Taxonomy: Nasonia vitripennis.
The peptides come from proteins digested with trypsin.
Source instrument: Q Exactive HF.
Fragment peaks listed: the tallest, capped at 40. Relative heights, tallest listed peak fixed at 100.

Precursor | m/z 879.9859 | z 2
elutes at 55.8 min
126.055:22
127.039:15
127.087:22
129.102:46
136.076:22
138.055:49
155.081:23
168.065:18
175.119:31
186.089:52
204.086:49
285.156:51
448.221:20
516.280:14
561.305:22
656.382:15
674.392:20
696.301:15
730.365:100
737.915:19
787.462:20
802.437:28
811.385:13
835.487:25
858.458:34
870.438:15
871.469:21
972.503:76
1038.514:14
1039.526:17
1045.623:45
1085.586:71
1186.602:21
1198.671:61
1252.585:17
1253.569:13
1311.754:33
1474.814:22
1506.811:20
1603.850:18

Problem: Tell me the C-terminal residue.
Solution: It is arginine (R).

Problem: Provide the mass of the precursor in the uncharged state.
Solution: 1757.957 Da, which is the difference m/z − 1.00728 multiplied by 2.

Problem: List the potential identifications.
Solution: GQVYLLLNKPNAC(cam)IR
Posterior probability: 99%

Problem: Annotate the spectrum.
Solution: {"imm(Y)": 136.076, "y1+": 175.119, "b2+": 186.089, "b3+": 285.156, "b4+": 448.221, "b5+": 561.305, "b12++": 656.382, "b6+": 674.392, "y6+": 730.365, "y12++": 737.915, "b7+": 787.462, "y7+": 858.458, "parent-NH3++": 871.469, "y8+": 972.503, "y9+": 1085.586, "y10+": 1198.671, "b12+": 1311.754, "y12+": 1474.814}

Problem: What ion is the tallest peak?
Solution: The ion y6+ gives the peak at m/z 730.365; it corresponds to the last 6 residues (PNACIR), charge 1+.